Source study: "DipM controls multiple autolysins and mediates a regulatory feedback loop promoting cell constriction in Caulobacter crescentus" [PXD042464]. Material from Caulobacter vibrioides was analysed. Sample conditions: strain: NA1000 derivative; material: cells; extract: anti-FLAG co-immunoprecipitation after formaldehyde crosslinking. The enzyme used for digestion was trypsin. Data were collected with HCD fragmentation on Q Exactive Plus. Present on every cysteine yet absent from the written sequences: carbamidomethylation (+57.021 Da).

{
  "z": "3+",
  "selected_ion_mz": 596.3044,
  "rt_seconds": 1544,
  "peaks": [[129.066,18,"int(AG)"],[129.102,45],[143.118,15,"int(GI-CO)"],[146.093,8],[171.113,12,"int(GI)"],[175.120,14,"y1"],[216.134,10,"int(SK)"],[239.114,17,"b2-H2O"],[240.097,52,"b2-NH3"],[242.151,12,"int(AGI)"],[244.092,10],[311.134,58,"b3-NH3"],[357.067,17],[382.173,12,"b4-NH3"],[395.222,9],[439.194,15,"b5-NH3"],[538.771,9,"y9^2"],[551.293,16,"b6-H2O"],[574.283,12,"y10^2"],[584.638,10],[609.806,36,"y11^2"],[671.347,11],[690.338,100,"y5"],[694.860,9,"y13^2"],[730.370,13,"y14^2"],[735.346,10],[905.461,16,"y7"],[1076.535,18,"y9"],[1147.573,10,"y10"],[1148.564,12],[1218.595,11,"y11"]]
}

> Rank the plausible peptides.
QQAAGIAAGNSKPWMTR (0.99)

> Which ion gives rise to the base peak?
Ion: y5. m/z: 690.338. Corresponds to the last 5 residues (PWMTR), charge 1+.